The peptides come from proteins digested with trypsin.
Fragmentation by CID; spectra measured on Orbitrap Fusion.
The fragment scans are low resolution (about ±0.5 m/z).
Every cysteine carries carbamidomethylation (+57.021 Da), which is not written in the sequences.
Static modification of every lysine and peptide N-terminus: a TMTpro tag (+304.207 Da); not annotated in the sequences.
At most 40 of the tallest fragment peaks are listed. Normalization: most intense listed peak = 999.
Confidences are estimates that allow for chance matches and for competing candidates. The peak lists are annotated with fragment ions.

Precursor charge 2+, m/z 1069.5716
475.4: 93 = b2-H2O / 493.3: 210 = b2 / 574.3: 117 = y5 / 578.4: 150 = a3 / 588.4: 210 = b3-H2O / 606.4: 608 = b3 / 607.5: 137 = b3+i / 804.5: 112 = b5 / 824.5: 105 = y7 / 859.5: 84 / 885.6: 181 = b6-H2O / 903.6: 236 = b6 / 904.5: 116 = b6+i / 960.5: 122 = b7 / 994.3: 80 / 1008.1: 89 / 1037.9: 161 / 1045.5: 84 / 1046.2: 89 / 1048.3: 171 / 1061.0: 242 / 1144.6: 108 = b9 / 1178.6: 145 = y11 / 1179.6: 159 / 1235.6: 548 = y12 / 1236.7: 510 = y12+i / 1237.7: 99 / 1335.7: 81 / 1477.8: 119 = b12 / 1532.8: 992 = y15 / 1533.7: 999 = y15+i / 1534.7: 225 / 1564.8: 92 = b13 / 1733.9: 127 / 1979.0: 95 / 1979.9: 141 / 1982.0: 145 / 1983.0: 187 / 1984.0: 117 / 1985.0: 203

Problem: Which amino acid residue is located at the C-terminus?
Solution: That is arginine (R).

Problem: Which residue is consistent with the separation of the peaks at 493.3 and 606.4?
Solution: The match is leucine or isoleucine (L/I): gap 113.1, residue mass 113.1.

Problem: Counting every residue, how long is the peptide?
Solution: A total of 18 residues.

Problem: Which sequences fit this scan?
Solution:
- TSLPTVGPSGLYSPSTNR (firm)

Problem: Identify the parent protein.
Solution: Activating transcription factor 7-interacting protein 1 (ATF7IP, Q6VMQ6), residues 887 to 904.

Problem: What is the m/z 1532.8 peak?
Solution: m/z 1532.8: y15, the last 15 residues (PTVGPSGLYSPSTNR), charge 1+.